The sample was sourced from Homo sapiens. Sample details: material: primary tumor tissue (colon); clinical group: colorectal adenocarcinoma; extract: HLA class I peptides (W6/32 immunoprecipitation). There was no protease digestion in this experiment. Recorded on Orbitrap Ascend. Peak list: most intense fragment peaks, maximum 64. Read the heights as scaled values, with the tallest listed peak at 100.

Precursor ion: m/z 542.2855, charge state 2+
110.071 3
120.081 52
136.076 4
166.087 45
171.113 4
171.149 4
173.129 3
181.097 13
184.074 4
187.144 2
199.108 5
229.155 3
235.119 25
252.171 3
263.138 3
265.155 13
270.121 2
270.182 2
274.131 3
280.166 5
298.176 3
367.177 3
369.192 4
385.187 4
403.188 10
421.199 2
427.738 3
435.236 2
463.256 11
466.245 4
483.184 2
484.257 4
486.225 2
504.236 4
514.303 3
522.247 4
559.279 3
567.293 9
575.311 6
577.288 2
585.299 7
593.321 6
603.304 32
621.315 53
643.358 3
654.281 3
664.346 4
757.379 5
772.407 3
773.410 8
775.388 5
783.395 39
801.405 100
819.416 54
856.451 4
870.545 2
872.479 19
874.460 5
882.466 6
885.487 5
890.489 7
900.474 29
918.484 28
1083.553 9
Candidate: HPWTVPTVF (99%)
PTMs: none
Theoretical neutral mass: 1082.5549 Da
Share of listed intensity explained: 72%
Cleavages seen: 6 of 8
Protein match: C3a anaphylatoxin chemotactic receptor (C3AR1, Q16581)
Location: 221-229
Protein's organism: Homo sapiens
Observed mass: 1082.556 Da
Ion assignments:
m/z 801.405: b7-H2O
m/z 819.416: b7
m/z 621.315: b5
m/z 120.081: F immonium
m/z 166.087: y1
m/z 603.304: b5-H2O
m/z 900.474: b8-H2O
m/z 918.484: b8
m/z 235.119: b2
m/z 181.097: internal-PT-H2O
m/z 265.155: y2
m/z 463.256: y4
m/z 403.188: b3-H2O
m/z 890.489: a8
m/z 593.321: a5
m/z 280.166: internal-TVP-H2O
m/z 199.108: internal-PT
m/z 484.257: internal-PWTV
m/z 504.236: b4-H2O
m/z 171.113: internal-PT-CO
m/z 522.247: b4
m/z 385.187: internal-PWT
m/z 367.177: internal-PWT-H2O
m/z 298.176: internal-TVP
m/z 110.071: H immonium
m/z 421.199: b3